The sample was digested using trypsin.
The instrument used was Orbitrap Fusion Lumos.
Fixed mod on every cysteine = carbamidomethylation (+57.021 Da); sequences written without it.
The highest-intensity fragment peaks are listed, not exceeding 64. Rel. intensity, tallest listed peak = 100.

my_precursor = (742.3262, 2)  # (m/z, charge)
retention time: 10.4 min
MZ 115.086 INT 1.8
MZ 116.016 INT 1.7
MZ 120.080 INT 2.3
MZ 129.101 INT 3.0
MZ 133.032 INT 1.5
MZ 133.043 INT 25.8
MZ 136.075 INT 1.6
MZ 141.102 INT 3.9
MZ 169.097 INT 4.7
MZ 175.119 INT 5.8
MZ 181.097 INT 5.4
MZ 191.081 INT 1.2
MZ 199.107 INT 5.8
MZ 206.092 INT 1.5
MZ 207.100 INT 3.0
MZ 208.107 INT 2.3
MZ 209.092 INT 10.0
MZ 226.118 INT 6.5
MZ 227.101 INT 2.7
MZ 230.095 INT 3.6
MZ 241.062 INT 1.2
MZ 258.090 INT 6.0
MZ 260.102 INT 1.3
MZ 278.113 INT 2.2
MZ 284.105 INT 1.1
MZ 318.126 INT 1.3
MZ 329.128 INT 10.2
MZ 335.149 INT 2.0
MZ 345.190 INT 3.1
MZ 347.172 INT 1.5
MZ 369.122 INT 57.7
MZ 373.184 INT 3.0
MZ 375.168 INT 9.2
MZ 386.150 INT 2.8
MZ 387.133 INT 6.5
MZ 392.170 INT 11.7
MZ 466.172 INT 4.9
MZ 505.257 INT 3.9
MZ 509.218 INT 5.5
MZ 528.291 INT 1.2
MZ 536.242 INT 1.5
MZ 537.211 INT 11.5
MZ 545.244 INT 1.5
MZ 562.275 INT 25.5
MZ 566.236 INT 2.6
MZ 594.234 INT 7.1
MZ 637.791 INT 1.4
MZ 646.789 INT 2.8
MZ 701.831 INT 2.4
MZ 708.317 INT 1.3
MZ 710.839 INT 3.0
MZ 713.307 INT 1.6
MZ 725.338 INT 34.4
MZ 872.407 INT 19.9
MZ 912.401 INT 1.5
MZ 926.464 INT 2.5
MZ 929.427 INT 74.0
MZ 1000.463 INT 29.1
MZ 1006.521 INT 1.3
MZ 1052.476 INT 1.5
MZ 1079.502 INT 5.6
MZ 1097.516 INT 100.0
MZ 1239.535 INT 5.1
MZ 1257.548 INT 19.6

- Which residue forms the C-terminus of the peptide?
  Arginine, R.

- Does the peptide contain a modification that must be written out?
  No, nothing to report.

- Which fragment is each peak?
  175.119 -> y1 +R | 335.149 -> y2 +C | 392.170 -> y3 +G | 505.257 -> y4 +L | 562.275 -> y5 +G | 725.338 -> y6 +Y | 872.407 -> y7 +F | 929.427 -> y8 +G | 1000.463 -> y9 +A | 1097.516 -> y10 +P | 1257.548 -> y11 +C | 227.101 -> b2 +EP | 387.133 -> b3 +C | 318.126 -> y2-NH3 | 545.244 -> y5-NH3 | 708.317 -> y6-NH3 | 912.401 -> y8-NH3 | 209.092 -> b2-H2O | 369.122 -> b3-H2O | 466.172 -> b4-H2O | 537.211 -> b5-H2O | 594.234 -> b6-H2O | 199.107 -> a2 | 141.102 -> int PA-CO | 169.097 -> int PA | 226.118 -> int PAG | 230.095 -> int PC-CO | 258.090 -> int PC | 329.128 -> int CPA | 373.184 -> int PAGF | 386.150 -> int CPAG | 120.080 -> imm F | 133.043 -> imm C(cam) | 136.075 -> imm Y

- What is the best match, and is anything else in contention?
  EPCPAGFYGLGCR
Estimated probability: 0.99

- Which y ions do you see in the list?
  y1, y2, y3, y4, y5, y6, y7, y8, y9, y10 and y11.

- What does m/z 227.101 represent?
  Ion b2 is the peak at m/z 227.101: the first 2 residues (EP), charge 1+.

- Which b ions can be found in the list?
  b2 and b3.